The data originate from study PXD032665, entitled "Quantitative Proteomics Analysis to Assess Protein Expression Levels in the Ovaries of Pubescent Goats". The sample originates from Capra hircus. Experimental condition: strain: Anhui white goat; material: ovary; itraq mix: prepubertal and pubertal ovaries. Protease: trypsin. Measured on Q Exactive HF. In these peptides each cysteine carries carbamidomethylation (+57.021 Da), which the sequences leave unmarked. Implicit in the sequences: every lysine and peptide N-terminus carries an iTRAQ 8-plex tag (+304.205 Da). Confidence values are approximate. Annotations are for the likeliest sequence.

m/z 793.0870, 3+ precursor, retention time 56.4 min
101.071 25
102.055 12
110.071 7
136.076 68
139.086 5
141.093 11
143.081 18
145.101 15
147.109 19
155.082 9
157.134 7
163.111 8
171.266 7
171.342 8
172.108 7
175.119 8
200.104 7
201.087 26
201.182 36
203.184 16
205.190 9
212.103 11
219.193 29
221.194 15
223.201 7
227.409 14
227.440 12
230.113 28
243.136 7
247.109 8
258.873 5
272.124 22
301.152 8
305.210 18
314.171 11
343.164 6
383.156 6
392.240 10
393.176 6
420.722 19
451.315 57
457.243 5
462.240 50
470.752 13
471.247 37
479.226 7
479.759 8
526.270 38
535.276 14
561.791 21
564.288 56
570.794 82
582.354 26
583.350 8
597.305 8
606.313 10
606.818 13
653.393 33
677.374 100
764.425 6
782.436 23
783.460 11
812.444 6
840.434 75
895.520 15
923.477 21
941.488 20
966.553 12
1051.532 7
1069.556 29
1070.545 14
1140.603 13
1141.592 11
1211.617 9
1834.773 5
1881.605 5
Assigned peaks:
677.37: b4
840.43: b5
136.08: imm(Y)
451.32: y1
564.29: b3
653.39: y3
1069.56: b7
230.11: int. TQ
582.35: y2
201.09: int. AE
101.07: imm(Q)
782.44: y4
272.12: int. AAE
923.48: b6-H2O
941.49: b6
143.08: int. AA
305.21: whole tag
895.52: y5
102.06: imm(E)
966.55: y6
314.17: int. AIE
212.10: int. TQ-H2O
392.24: b1
1211.62: b9
301.15: int. TQA
1051.53: b7-H2O
200.10: int. QA
172.11: int. QA-CO
764.43: y4-H2O
812.44: a5
393.18: int. YTQ
Leading candidate: SGDLYTQAAEAAIEAMK, probability 99%
Modifications: only the fixed ones
Formula: C89[13C]14H169N25[15N]2O34S
Monoisotopic mass: 2376.2456 Da
Explained intensity: 54%
Backbone bonds with an ion: 13 of 16
Order taken from the database: G2-D3, E10-A11